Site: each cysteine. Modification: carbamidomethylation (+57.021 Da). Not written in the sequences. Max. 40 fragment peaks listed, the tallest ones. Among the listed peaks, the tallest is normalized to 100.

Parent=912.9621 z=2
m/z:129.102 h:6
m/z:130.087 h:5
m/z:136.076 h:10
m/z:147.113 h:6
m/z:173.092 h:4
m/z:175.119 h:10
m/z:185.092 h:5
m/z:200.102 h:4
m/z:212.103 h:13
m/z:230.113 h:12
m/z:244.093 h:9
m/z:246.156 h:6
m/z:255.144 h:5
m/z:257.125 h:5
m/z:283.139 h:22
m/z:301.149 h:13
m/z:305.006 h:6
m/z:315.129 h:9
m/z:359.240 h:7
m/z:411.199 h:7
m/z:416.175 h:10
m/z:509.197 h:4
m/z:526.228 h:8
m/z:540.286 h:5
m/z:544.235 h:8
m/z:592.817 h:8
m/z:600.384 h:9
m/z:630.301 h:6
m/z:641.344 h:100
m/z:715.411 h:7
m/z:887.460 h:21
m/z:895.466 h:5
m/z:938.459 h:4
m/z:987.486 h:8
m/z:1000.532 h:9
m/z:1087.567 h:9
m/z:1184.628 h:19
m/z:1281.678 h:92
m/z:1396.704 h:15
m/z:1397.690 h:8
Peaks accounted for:
y(1): 175.119
y(2): 246.156
y(3): 359.240
y(6): 600.384
y(7): 715.411
y(9): 887.460
y(11): 1087.567
b(3): 230.113
b(10): 938.459
b(3)-H2O: 212.103
Best match: GATPQDPASLGDDVAAIAR
Confidence: 80%
Could also be: GATPQDAPSLGDDVAAIAR, probability 15%

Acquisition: The digest was prepared with trypsin. MS/MS on Q Exactive HF-X, fragmentation by HCD.